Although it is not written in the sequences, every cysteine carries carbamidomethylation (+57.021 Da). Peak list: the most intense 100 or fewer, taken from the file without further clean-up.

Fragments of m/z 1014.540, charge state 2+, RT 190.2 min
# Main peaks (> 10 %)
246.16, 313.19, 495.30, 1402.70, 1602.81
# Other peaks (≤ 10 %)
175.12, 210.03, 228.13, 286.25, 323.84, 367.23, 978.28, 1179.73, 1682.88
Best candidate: ALQISLPSSFIYVFTDAR
Match confidence: 90%
Modified residues: none
Calculated monoisotopic mass: 2027.0728 Da
Matched intensity: 76%
From protein: Hemicentin (him-4, G5EG33)
Protein's organism: Caenorhabditis elegans
Precursor neutral mass: 2027.065 Da
Order not shown by the fragments: A1-Q3, S5-L6, P7-D16
Peak labels: 175.12 [y1+] | 246.16 [y2+] | 313.19 [b3+] | 495.30 [b5-H2O+] | 1402.70 [y12+] | 1602.81 [y14+]

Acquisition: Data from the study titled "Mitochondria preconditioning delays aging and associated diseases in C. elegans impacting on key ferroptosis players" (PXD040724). The sample was taken from Caenorhabditis elegans. Sample details: material: whole worms; extract: tryptic digest of worm lysate. The enzyme used for digestion was trypsin. Tandem mass spectra were obtained on Q Exactive.